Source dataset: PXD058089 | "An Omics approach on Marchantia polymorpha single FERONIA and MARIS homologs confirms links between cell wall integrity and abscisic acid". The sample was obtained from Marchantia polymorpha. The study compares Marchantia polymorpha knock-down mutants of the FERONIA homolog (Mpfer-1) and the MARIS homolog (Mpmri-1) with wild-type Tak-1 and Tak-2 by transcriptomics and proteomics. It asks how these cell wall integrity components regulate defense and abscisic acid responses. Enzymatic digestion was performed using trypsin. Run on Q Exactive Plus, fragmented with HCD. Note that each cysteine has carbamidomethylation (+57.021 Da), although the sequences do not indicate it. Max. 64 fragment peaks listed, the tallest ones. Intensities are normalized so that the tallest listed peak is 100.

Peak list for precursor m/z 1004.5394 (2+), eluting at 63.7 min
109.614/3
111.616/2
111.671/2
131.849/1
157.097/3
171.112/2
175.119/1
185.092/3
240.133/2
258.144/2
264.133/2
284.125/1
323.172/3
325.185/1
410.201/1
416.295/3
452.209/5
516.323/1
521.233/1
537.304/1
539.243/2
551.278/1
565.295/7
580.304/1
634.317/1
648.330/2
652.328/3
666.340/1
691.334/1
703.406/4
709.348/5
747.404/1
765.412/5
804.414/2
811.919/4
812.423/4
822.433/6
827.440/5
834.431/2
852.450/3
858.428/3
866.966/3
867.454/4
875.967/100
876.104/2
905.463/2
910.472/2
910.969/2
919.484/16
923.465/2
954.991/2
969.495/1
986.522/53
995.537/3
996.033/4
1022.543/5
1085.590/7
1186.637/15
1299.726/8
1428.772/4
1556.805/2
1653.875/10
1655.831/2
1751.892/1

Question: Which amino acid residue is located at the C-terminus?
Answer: K (lysine).

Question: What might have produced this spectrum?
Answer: VASPPQEITVPGEGTELRK [0.99]

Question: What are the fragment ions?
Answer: 157.097: internal SP-CO, 171.112: b2, 185.092: internal SP, 240.133: b3-H2O, 258.144: b3, 284.125: internal PGE, 323.172: internal PPQ, 410.201: internal SPPQ, 416.295: y3, 452.209: internal PPQE, 565.295: internal PPQEI, 580.304: b6, 666.340: internal PPQEIT, 691.334: b7-H2O, 703.406: y6, 709.348: b7, 804.414: b8-H2O, 822.433: b8, 827.440: y15++, 866.966: y16-H2O++, 867.454: y16-NH3++, 875.967: y16++, 905.463: b9-H2O, 910.472: y17-H2O++, 910.969: y17-NH3++, 919.484: y17++, 969.495: y9-NH3, 986.522: y9, 995.537: parent-H2O++, 996.033: parent-H2O++ iso1, 1022.543: b10, 1085.590: y10, 1186.637: y11, 1299.726: y12, 1428.772: y13, 1653.875: y15

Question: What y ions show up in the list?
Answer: y3, y6, y9, y10, y11, y12, y13, y15, y16 and y17.

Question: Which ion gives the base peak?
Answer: m/z: 875.967 | Ion: y16++ | Description: the last 16 residues (PPQEITVPGEGTELRK), charge 2+

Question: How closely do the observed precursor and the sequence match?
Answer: Theory gives m/z 1004.5391; the error is then +0.3 ppm.

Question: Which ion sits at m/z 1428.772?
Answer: The annotation at m/z 1428.772 is y13, which stands for the last 13 residues (EITVPGEGTELRK), charge 1+.